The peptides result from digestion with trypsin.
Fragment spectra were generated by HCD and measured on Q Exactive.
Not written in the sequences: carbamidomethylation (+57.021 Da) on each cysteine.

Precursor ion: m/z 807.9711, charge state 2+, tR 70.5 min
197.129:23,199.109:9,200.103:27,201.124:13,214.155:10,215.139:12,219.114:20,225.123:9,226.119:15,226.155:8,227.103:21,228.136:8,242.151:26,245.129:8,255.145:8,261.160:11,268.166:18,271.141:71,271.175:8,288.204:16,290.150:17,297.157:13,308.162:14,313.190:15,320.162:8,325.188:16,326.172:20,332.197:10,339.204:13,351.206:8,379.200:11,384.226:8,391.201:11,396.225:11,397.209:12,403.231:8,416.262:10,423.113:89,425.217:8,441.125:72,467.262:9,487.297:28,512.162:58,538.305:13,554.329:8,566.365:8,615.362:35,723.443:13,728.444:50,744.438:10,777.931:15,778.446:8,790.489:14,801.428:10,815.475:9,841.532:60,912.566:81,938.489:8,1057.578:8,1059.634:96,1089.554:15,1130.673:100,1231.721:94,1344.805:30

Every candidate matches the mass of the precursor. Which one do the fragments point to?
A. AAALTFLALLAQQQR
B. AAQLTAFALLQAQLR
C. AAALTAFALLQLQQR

AAQLTAFALLQAQLR, candidate B. Number of matched b and y ions: 0 for A, 13 for B and 0 for C.

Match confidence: high, 99%
Annotation:
| m/z | ion |
|---|---|
| 288.204 | y2 |
| 416.262 | y3 |
| 487.297 | y4 |
| 615.362 | y5 |
| 728.444 | y6 |
| 841.532 | y7 |
| 912.566 | y8 |
| 1059.634 | y9 |
| 1130.673 | y10 |
| 1231.721 | y11 |
| 1344.805 | y12 |
| 271.141 | b3 |
| 384.226 | b4 |
| 271.175 | y2-NH3 |
| 467.262 | b5-H2O |
| 538.305 | b6-H2O |
| 197.129 | internal LT-H2O |
| 200.103 | internal AQ |
| 214.155 | internal QL-CO |
| 215.139 | internal LT |
| 219.114 | internal AF |
| 242.151 | internal QL |
| 290.150 | internal AFA |
| 313.190 | internal AQL |
| 320.162 | internal TAF |
| 332.197 | internal FAL |
| 391.201 | internal TAFA |